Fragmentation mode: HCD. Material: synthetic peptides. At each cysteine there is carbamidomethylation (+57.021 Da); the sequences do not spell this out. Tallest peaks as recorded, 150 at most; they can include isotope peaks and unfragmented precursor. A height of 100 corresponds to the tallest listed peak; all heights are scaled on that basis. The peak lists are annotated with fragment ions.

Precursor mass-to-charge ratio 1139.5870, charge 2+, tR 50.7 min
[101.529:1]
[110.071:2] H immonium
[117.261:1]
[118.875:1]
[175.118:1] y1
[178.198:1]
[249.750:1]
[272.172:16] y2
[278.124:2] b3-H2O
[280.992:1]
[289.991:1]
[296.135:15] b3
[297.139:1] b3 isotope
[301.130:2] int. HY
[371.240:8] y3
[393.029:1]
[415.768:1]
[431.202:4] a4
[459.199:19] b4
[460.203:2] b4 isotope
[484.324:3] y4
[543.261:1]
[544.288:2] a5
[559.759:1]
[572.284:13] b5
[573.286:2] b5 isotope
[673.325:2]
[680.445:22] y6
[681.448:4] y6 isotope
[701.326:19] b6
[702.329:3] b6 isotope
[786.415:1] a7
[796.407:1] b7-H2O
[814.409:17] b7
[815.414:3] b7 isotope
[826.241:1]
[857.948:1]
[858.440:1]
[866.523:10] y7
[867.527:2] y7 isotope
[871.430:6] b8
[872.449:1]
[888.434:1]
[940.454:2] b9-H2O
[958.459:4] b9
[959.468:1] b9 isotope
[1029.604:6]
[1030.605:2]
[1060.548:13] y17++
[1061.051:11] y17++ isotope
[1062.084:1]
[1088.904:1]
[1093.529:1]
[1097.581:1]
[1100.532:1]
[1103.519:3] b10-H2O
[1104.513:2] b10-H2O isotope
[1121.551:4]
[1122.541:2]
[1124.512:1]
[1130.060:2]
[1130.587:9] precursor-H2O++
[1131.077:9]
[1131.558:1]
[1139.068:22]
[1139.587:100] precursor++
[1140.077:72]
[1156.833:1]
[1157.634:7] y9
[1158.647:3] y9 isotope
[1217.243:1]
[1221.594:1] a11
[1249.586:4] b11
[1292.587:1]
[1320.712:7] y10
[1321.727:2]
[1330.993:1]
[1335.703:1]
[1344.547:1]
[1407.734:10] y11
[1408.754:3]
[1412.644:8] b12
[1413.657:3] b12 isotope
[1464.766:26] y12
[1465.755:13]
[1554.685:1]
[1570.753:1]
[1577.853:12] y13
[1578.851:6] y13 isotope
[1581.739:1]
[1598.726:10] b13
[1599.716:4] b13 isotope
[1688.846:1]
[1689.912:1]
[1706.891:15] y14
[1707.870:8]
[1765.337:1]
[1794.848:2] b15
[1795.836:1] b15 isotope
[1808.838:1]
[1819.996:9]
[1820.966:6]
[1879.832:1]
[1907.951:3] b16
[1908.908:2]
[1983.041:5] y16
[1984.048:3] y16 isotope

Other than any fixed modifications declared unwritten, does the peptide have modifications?
No, none.

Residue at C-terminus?
Arginine, R.

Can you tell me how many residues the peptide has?
Peptide length = 19 residues.

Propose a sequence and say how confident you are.
SAHYIELGSYQYWPVLVPR
Reliability: near certain, 99%
Could also be: none in contention

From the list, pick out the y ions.
y1, y2, y3, y4, y6, y7, y9, y10, y11, y12, y13, y14, y16 and y17.

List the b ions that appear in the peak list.
b3, b4, b5, b6, b7, b8, b9, b11, b12, b13, b15 and b16.

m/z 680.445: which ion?
m/z: 680.445 | Ion: y6 | Description: the last 6 residues (PVLVPR), charge 1+

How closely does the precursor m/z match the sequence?
Error in ppm: +0.5 (calculated m/z 1139.5864).